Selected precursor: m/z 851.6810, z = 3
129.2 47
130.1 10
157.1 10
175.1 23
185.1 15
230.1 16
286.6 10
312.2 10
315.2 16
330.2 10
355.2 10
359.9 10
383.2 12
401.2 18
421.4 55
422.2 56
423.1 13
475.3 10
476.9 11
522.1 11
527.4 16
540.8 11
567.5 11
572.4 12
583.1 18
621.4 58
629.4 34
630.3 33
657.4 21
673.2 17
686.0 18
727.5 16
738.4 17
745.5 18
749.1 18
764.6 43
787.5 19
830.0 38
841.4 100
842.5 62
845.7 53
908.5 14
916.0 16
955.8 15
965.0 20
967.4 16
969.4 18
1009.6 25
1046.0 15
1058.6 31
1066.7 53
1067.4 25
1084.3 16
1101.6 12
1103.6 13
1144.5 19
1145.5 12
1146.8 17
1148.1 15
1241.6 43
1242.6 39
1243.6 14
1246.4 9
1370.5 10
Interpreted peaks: y7+ (841.4) | y7+ isotope (842.5) | y11++ (621.4) | b4+ (422.2) | y7++ (421.4) | p-H2O+++ (845.7) | y19++ (1066.7) | y11+ (1241.6) | y11+ isotope (1242.6) | y5+ (629.4) | y18++ (1009.6) | y1+ (175.1) | y10+ (1144.5) | b14++ (749.1) | y12++ (686.0) | b7+ (738.4) | b9+ (967.4) | y5++ (315.2) | b2+ (230.1) | y16++ (908.5) | b4+ isotope (423.1) | y4+ (572.4) | y10+ isotope (1145.5) | b10++ (540.8) | y12+ (1370.5) | y2+ (312.2) | y3+ (475.3)
Putative peptide: TKGC(diox)NSDDNLCEPSSEPDGPYHR, 85% / something else, 15%
Cleavages seen: 16 of 22; Precursor neutral mass: 2552.021 Da; Residues whose order the peaks leave open: T1-K2, G3-C4, S6-D7, D8-N9, S15-E16, P17-D18

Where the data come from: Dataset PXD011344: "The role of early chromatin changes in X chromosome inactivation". The sample under study is from Mus musculus. Proteins were subjected to digestion with trypsin. Acquisition details: instrument Orbitrap Fusion, fragmentation HCD. Expect fragment mass errors of up to 0.5 m/z.